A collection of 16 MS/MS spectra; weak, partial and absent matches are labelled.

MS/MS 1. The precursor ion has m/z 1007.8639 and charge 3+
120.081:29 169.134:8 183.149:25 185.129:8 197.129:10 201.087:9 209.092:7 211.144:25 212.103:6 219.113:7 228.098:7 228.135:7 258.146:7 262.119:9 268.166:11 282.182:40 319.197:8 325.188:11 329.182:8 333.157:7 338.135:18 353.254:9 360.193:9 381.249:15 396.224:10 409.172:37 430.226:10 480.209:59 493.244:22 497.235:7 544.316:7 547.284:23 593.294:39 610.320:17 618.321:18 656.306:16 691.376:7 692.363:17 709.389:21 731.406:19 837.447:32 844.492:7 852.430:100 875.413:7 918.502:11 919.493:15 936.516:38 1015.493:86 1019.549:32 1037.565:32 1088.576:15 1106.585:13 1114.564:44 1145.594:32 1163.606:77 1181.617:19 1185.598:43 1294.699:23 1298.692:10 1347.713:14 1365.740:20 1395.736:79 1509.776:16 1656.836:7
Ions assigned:
319.20,y3
493.24,y4
656.31,y5
852.43,y7
1015.49,y8
1114.56,y9
1185.60,y10
1298.69,y11
1395.74,y12
1509.78,y13
1656.84,y14
497.24,b5
610.32,b6
709.39,b7
837.45,b8
936.52,b9
1037.57,b10
1181.62,b12
1294.70,b13
1365.74,b14
209.09,b2-NH3
338.14,b3-NH3
409.17,b4-NH3
480.21,b5-NH3
691.38,b7-H2O
692.36,b7-NH3
918.50,b9-H2O
919.49,b9-NH3
1019.55,b10-H2O
1106.59,b11-H2O
1163.61,b12-H2O
169.13,internal PV-CO
183.15,internal PL-CO
185.13,internal AI
197.13,internal PV
201.09,internal EA
211.14,internal PL
212.10,internal NP
219.11,internal AF
228.14,internal VQ
258.15,internal SGL
262.12,internal FN
282.18,internal PLA
325.19,internal NPL
329.18,internal QVT
333.16,internal AFN
360.19,internal VYP
381.25,internal PLAV
396.22,internal NPLA
544.32,internal PLAVY
120.08,F immonium
Candidates:
- QPEAAIVQVTSGLAFNPLAVYPVYC[+71.0371]ATK | good
Species: Bacillus subtilis

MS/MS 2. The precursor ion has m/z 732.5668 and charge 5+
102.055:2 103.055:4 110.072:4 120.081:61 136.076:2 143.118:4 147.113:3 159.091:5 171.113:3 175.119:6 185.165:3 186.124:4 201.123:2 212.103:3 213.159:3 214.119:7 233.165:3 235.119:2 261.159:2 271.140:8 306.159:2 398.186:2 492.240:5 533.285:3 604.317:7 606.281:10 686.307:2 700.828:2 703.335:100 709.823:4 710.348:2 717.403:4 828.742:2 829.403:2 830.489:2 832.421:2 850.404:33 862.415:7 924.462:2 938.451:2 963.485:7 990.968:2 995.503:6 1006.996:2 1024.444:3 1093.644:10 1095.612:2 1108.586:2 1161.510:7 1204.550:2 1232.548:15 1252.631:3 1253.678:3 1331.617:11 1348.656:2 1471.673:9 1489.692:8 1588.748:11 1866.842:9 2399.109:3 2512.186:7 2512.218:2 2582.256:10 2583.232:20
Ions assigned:
175.12,y1
306.16,y2
492.24,y3
606.28,y4
703.34,y5
850.40,y6
963.49,y7
1024.44,b9
1161.51,b10
1232.55,b11
1331.62,b12
709.82,b13^2
1489.69,b14
1588.75,b15
1866.84,b17
2399.11,b23
2512.19,b24
2583.23,b25
1348.66,b26^2
686.31,y5-NH3
700.83,b13-H2O^2
1471.67,b14-H2O
1204.55,a11
143.12,internal AV-CO
171.11,internal AV
212.10,internal PN
233.17,internal LF-CO
235.12,internal PH
261.16,internal LF
533.29,internal PHAGGL
102.06,E immonium
110.07,H immonium
120.08,F immonium
136.08,Y immonium
159.09,W immonium
Candidates:
- GDWATHNIEHAVSAVYDIPHAGGLAILFPNWMR | firm
PTMs: none
Mass error: +1.0 ppm
Species: Bacillus subtilis

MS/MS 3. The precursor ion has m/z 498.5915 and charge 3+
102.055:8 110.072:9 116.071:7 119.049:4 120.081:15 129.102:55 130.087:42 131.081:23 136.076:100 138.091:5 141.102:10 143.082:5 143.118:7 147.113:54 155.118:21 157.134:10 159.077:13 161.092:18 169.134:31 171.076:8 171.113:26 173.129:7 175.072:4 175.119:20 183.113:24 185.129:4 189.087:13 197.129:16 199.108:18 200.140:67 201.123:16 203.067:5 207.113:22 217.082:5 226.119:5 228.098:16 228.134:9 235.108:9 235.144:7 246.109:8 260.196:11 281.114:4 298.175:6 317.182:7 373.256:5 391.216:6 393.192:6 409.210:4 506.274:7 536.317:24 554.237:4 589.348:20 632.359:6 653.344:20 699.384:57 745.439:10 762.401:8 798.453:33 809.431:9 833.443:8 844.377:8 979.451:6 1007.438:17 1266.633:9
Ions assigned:
147.11,y1
260.20,y2
1266.63,y11
228.13,b2
129.10,y1-H2O
130.09,y1-NH3
200.14,a2
102.06,E immonium
136.08,Y immonium
Candidates:
- NLSDEGDRLAYIK | good
PTMs: none
Mass error: +0.3 ppm
Species: Bacillus subtilis

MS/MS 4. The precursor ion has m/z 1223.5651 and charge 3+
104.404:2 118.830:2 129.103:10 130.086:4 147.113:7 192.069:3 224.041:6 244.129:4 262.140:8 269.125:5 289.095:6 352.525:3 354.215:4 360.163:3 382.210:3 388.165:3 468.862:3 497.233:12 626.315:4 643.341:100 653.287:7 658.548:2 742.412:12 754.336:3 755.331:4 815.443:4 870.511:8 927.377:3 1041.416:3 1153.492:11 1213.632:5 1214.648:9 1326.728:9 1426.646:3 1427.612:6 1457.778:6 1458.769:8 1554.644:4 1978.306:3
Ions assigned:
147.11,y1
262.14,y2
643.34,y6
742.41,y7
870.51,y8
1213.63,y11
1326.73,y12
1457.78,y13
289.10,b3
388.17,b4
653.29,b6
754.34,b7
1153.49,b11
1554.64,b16
129.10,y1-H2O
130.09,y1-NH3
244.13,y2-H2O
626.32,y6-NH3
1041.42,b21-NH3^2
269.13,internal PGN
382.21,internal PGNI
497.23,internal PGNID
1458.77,y13 isotope
Candidates:
- C[+71.0371]GGVQHTGDNLTGDGAGDDEQIMIDLDKVPGNIDK | good
Species: Bacillus subtilis

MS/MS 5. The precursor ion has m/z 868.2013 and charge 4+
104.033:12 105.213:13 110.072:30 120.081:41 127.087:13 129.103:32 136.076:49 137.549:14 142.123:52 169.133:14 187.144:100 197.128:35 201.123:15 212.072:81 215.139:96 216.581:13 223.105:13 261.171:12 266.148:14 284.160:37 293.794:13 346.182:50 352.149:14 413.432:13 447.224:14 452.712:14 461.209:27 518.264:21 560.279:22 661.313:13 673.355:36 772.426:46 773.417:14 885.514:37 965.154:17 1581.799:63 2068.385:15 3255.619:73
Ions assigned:
346.18,y3
461.21,y4
560.28,y5
673.36,y6
772.43,y7
885.51,y8
1581.80,y14
661.31,y18^3
3255.62,y30
215.14,b2
773.42,b15^2
197.13,b2-H2O
284.16,b3-H2O
447.22,b4-H2O
187.14,a2
352.15,internal TSY
110.07,H immonium
120.08,F immonium
136.08,Y immonium
Candidates:
- LTSYITALTGPKLEGEVDGPEEFHLVIVDNGR | good
PTMs: none
Mass error: -0.5 ppm
Species: Bacillus subtilis

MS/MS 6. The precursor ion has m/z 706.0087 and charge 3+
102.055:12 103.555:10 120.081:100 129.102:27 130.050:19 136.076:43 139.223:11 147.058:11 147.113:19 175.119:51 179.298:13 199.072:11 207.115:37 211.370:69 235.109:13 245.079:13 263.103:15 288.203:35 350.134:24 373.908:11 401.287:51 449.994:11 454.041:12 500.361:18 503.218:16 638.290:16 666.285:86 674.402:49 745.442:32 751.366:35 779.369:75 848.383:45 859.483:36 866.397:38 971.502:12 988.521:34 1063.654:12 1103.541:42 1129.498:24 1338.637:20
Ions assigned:
175.12,y1
288.20,y2
401.29,y3
500.36,y4
674.40,y5
745.44,y6
859.48,y7
988.52,y8
1103.54,y9
503.22,b5
666.29,b6
779.37,b7
866.40,b8
971.50,y8-NH3
848.38,b8-H2O
638.29,a6
207.12,internal SF-CO
235.11,internal SF
245.08,internal DE
263.10,internal FD
350.13,internal SFD
102.06,E immonium
120.08,F immonium
136.08,Y immonium
Candidates:
- RSDGSYISFDENAC[+71.0371]VIIR | good
Species: Bacillus subtilis

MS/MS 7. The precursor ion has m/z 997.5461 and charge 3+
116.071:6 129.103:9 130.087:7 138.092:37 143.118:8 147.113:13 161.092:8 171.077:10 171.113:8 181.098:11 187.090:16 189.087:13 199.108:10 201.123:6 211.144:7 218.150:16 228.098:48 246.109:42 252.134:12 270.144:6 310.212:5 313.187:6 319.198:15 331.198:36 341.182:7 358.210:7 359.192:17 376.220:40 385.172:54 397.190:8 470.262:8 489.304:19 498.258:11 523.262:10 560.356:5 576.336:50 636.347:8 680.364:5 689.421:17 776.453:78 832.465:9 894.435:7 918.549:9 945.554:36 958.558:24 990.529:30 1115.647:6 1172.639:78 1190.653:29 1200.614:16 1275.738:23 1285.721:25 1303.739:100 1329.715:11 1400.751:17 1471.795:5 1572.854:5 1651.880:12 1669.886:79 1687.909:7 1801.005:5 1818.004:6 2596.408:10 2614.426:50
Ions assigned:
147.11,y1
138.09,y2^2
680.36,y12^2
1687.91,y16
313.19,b3
1303.74,b13
129.10,y1-H2O
130.09,y1-NH3
1669.89,y16-H2O
1285.72,b13-H2O
Candidates:
- IAQLIGLAGVFYGAGSLAFAAFFVM(ox)LAQK | tentative

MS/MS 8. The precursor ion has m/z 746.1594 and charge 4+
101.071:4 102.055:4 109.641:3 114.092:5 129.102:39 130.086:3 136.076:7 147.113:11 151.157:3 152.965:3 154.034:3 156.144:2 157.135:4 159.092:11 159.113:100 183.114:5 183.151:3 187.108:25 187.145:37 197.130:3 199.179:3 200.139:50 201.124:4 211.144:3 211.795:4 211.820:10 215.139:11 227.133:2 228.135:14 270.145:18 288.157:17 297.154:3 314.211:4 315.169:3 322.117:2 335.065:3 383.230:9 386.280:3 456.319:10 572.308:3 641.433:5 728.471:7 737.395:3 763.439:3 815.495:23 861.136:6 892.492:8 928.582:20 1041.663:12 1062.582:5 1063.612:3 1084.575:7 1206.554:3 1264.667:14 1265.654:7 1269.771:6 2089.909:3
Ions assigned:
147.11,y1
456.32,y4
641.43,y6
728.47,y7
815.50,y8
928.58,y9
1041.66,y10
1269.77,y12
1084.58,y20^2
861.14,y24^3
187.11,b2
288.16,b3
129.10,y1-H2O
130.09,y1-NH3
270.15,b3-H2O
383.23,b4-H2O
159.11,a2
183.11,internal VT-H2O
183.15,internal PL-CO
187.15,internal TI-CO
197.13,internal TI-H2O
200.14,internal AK
201.12,internal VT
211.14,internal PL
215.14,internal TI
315.17,internal DAK
101.07,Q immonium
102.06,E immonium
159.09,W immonium
Candidates:
- SVTIVDAKPGEEATWQEVLLSSGKPLVK | good
PTMs: none
Mass error: -1.2 ppm
Species: Bacillus subtilis

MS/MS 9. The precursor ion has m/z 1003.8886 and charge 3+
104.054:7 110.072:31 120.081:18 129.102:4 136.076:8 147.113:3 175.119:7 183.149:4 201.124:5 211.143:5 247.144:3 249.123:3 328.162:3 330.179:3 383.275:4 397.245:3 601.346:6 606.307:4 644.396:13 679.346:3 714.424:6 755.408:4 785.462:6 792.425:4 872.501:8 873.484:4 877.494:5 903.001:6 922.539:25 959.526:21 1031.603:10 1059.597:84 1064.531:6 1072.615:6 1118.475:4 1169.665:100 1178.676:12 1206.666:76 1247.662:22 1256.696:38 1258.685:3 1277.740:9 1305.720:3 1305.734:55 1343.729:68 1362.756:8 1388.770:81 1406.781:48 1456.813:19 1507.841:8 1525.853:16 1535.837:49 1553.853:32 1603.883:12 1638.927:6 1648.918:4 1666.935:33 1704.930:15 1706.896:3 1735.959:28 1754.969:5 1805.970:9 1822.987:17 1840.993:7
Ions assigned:
175.12,y1
601.35,y6
714.42,y7
785.46,y8
872.50,y9
959.53,y10
1072.62,y11
1169.67,y12
1256.70,y13
1343.73,y14
1456.81,y15
1603.88,y16
1704.93,y17
383.28,b3
922.54,b8
1059.60,b9
1206.67,b10
1305.73,b11
1406.78,b12
1553.85,b13
1666.94,b14
877.49,b15^2
1840.99,b16
1388.77,b12-H2O
1535.84,b13-H2O
1648.92,b14-H2O
1735.96,b15-H2O
1822.99,b16-H2O
1031.60,a9
1178.68,a10
1277.74,a11
1525.85,a13
183.15,internal PL-CO
201.12,internal VT
211.14,internal PL
247.14,internal FV
249.12,internal TF
110.07,H immonium
120.08,F immonium
Candidates:
- LIRPEEIAHFVTFLSSPLSSAINGAALR | firm
PTMs: none
Mass error: -0.3 ppm
Species: Bacillus subtilis

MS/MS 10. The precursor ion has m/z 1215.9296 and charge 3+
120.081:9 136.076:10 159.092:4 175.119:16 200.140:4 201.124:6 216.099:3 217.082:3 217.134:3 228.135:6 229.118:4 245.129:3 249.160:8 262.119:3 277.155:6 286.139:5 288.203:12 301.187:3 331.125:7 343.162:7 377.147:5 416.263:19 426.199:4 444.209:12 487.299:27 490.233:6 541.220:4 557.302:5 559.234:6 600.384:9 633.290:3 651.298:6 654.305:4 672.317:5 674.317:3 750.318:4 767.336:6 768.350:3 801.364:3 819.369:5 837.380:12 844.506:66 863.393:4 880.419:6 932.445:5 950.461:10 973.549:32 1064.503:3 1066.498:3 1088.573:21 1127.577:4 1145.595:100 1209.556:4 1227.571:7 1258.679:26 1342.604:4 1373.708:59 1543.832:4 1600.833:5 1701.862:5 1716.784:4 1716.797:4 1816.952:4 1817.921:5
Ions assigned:
175.12,y1
288.20,y2
416.26,y3
487.30,y4
600.38,y5
844.51,y7
973.55,y8
1088.57,y9
1145.60,y10
1258.68,y11
1373.71,y12
1600.83,y15
277.16,b2
651.30,b6
837.38,b7
950.46,b8
1064.50,b9
1227.57,b10
1342.60,b11
1716.80,b14
1127.58,y10-H2O
633.29,b6-H2O
819.37,b7-H2O
932.45,b8-H2O
1209.56,b10-H2O
249.16,a2
200.14,internal LN-CO
201.12,internal ID-CO
216.10,internal TGG
217.08,internal DT
217.13,internal PF-CO
228.14,internal LN
229.12,internal ID
245.13,internal PF
262.12,internal FN
286.14,internal GID
331.13,internal DTGG
343.16,internal GGID
377.15,internal DFN
490.23,internal DFNL
120.08,F immonium
136.08,Y immonium
159.09,W immonium
Candidates:
- IYSSAEWLNYDFNLIDTGGIDIGDEPFLAQIR | firm
PTMs: none
Mass error: -0.1 ppm
Species: Bacillus subtilis

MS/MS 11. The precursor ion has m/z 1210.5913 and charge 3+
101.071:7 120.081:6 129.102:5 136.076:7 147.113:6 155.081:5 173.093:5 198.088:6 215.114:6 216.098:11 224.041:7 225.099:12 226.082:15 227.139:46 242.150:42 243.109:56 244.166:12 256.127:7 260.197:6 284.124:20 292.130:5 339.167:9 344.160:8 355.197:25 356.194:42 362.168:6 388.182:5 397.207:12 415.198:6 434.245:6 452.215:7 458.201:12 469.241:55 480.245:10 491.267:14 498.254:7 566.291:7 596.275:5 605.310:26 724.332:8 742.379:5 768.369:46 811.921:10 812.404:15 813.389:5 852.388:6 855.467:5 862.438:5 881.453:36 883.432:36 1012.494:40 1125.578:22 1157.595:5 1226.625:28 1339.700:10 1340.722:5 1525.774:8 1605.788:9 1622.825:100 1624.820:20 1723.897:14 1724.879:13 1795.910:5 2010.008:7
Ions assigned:
147.11,y1
260.20,y2
434.25,y3
491.27,y4
605.31,y5
768.37,y6
881.45,y7
1012.49,y8
1125.58,y9
1226.63,y10
1339.70,y11
1525.77,y13
1622.83,y14
811.92,y14^2
862.44,y15^2
2010.01,y18
227.14,b2
355.20,b3
469.24,b4
566.29,b5
129.10,y1-H2O
1605.79,y14-NH3
452.22,b4-NH3
883.43,b8-H2O
155.08,internal PG
173.09,internal TA
198.09,internal NT-H2O
215.11,internal QN-CO
216.10,internal NT
242.15,internal IQ
243.11,internal QN
256.13,internal TPG
284.12,internal PGE
292.13,internal YQ
344.16,internal PYT-H2O
356.19,internal IQN
362.17,internal PYT
388.18,internal NTAT
397.21,internal PGEL
458.20,internal QQNS
498.25,internal PGELT
596.28,internal PYTAY
724.33,internal PYTAYQ
101.07,Q immonium
136.08,Y immonium
Candidates:
- [+42.0106]-AIQNPYTAYQQNSVNTATPGELTLMLYNGC[+71.0371]LK | good
Species: Bacillus subtilis

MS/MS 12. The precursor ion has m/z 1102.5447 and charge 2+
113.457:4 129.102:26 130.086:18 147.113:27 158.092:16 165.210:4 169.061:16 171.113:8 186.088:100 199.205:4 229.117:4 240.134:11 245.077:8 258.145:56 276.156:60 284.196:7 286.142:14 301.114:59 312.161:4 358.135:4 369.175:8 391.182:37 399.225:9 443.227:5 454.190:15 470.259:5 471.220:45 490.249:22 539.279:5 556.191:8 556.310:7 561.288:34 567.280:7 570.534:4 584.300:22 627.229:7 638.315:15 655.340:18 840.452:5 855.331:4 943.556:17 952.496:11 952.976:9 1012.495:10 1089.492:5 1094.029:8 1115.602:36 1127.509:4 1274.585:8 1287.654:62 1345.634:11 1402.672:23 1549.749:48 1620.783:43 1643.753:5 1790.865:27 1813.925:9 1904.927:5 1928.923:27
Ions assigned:
147.11,y1
276.16,y2
391.18,y3
490.25,y4
561.29,y5
943.56,y8
1115.60,y10
1287.65,y12
1402.67,y13
1549.75,y14
1620.78,y15
1790.87,y17
952.50,y18^2
186.09,b2
301.11,b3
471.22,b5
584.30,b6
655.34,b7
1089.49,b11
1813.93,b18
1928.92,b19
129.10,y1-H2O
130.09,y1-NH3
258.15,y2-H2O
169.06,b2-NH3
454.19,b5-NH3
567.28,b6-NH3
638.32,b7-NH3
158.09,a2
443.23,a5
556.31,a6
1094.03,precursor-NH3^2
171.11,internal LG
229.12,internal DL
245.08,internal DE
284.20,internal LGL
286.14,internal DLG
399.23,internal DLGL
Candidates:
- NADLGLAFDGDGDRLIAVDEK | tentative
- NADIGLAFDGDGDRLIAVDEK | tentative
The sequence fits with Ile and with Leu.

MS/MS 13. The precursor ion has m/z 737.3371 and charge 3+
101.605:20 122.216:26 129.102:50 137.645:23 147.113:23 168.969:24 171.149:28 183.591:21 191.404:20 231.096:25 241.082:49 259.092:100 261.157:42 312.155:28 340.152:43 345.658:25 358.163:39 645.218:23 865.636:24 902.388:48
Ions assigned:
147.11,y1
261.16,y2
902.39,y8
259.09,b2
358.16,b3
129.10,y1-H2O
241.08,b2-H2O
340.15,b3-H2O
231.10,a2
Candidates:
- EEVVQGQTTAHQPQEGDDNK | good
PTMs: none
Mass error: +0.5 ppm
Species: Bacillus subtilis

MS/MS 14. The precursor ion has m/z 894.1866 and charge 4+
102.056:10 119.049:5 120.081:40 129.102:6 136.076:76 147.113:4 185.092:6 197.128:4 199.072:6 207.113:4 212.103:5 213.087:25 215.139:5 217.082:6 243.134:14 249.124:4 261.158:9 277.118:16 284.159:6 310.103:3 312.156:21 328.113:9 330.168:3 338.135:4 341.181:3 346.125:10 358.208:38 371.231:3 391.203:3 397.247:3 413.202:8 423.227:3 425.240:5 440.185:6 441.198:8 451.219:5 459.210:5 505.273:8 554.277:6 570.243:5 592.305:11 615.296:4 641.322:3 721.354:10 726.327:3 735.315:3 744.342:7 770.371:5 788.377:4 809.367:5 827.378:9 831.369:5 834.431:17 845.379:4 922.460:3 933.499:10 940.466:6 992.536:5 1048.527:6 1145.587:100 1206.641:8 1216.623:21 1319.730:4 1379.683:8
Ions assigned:
147.11,y1
261.16,y2
358.21,y3
505.27,y4
592.31,y5
721.35,y6
834.43,y7
933.50,y8
1048.53,y9
1145.59,y10
1216.62,y11
1379.68,y12
217.08,b2
346.13,b3
459.21,b4
744.34,b7
845.38,b8
129.10,y1-H2O
341.18,y3-NH3
199.07,b2-H2O
328.11,b3-H2O
441.20,b4-H2O
570.24,b5-H2O
726.33,b7-H2O
827.38,b8-H2O
940.47,b9-H2O
102.06,a1
185.09,internal PD-CO
197.13,internal TL-H2O
212.10,internal PN
213.09,internal PD
215.14,internal TL
243.13,internal EL
249.12,internal FE-CO
277.12,internal FE
312.16,internal PDV
330.17,internal SEL
371.23,internal GVTL
425.24,internal PDVL
440.19,internal FEY
120.08,F immonium
136.08,Y immonium
Candidates:
- ESELEGVTLLGNQGTNYLFEYAPDVLESFPNK | firm
PTMs: none
Mass error: -0.7 ppm
Species: Bacillus subtilis

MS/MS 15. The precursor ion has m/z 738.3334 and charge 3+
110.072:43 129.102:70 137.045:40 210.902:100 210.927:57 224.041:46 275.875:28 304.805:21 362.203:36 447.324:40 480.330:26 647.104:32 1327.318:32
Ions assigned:
129.10,y1-H2O
Candidates:
- KDM(ox)LETM(ox)QGDFSGFYQGVK | tentative

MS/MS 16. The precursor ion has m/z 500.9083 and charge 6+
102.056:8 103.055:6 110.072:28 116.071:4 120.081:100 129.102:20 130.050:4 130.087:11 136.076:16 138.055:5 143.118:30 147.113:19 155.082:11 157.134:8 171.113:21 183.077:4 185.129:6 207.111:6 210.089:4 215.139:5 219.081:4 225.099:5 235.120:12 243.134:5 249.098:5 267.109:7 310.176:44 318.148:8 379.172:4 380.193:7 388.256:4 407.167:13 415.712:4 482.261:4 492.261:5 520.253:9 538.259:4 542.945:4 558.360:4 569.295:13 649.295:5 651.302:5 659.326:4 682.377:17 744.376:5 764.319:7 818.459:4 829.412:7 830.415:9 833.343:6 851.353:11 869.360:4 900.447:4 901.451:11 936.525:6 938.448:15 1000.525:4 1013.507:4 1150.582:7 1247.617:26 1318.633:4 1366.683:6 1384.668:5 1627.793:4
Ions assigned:
147.11,y1
310.18,y2
1013.51,y8
1150.58,y9
1247.62,y10
1384.67,y11
542.95,y13^3
538.26,b5
869.36,b8
129.10,y1-H2O
130.09,y1-NH3
1366.68,y11-H2O
183.08,b2-H2O
407.17,b4-H2O
520.25,b5-H2O
649.30,b6-H2O
764.32,b7-H2O
851.35,b8-H2O
102.06,a1
143.12,internal GL-CO
171.11,internal GL
215.14,internal IE-CO
225.10,internal SH
235.12,internal HP
243.13,internal IE
249.10,internal EH-H2O
267.11,internal EH
380.19,internal HIE
110.07,H immonium
120.08,F immonium
136.08,Y immonium
Candidates:
- EASHIEDSFSTGLLEHPHYTRPADYK | good
PTMs: none
Mass error: +0.4 ppm
Species: Bacillus subtilis

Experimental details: Organism: Bacillus subtilis subsp. subtilis str. 168. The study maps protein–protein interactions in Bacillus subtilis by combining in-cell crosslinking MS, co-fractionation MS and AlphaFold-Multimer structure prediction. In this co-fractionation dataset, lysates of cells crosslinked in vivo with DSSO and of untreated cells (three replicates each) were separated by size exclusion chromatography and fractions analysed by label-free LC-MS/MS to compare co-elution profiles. Proteolytic enzyme: trypsin. Acquisition was done on Q Exactive.